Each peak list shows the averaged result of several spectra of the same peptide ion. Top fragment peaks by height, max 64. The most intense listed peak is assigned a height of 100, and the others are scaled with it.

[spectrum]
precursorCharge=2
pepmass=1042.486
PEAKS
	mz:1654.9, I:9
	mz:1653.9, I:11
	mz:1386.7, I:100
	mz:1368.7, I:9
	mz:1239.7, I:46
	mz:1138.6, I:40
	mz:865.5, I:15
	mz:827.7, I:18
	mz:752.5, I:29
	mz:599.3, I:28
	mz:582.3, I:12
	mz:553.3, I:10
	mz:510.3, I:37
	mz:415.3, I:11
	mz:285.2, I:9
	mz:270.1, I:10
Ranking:
  EGEDPAVFTGDTLFIAGC[Carbamidomethyl]GK (confidence 90%)
Chemical formula: C91H138N22O32S
Calculated monoisotopic mass: 2082.9568 Da
Intensity explained: 90%
Bond coverage: 7 of 19
Order taken from the database: E1-D4, P5-A6, G10-T12, F14-K20
What each peak is:
752.5 → y7
865.5 → y8
1138.6 → y11
1239.7 → y12
1386.7 → y13
1653.9 → y16
827.7 → y16 2+
599.3 → b6
1368.7 → y13-H2O
510.3 → b5-H2O
582.3 → b6-NH3
1654.9 → y16 iso1

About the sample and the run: Taxonomy: Zea mays. Fragmentation method: HCD. Low-resolution MS/MS; allow 0.5 m/z on fragment masses.